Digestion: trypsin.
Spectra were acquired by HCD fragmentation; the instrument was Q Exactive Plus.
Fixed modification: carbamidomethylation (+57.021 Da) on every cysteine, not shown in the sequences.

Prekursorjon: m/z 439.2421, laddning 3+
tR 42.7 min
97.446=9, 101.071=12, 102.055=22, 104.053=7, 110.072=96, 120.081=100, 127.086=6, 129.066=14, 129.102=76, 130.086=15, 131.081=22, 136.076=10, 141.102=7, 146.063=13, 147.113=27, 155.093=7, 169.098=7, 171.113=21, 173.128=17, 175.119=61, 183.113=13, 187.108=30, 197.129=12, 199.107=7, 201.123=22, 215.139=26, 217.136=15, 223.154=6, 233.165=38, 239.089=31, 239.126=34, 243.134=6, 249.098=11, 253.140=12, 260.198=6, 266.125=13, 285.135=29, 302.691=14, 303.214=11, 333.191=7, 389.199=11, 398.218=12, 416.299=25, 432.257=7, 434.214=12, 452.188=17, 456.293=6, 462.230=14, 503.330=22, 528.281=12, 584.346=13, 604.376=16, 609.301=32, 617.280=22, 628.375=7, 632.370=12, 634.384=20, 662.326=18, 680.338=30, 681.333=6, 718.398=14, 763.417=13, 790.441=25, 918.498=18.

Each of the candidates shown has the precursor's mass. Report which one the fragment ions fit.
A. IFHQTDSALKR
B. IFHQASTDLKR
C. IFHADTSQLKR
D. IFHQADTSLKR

Candidate D. Matching the b and y ions to the spectrum gives 7 for A, 8 for B, 6 for C and 10 for D.

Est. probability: 0.99
Ions assigned: 101.071 -> immonium Q | 110.072 -> immonium H | 120.081 -> immonium F | 175.119 -> y1 | 233.165 -> a2 | 302.691 -> y5 2+ | 303.214 -> y2 | 398.218 -> b3 | 416.299 -> y3 | 452.188 -> int(HQAD) | 503.330 -> y4 | 528.281 -> y9 2+ | 604.376 -> y5 | 790.441 -> y7 | 918.498 -> y8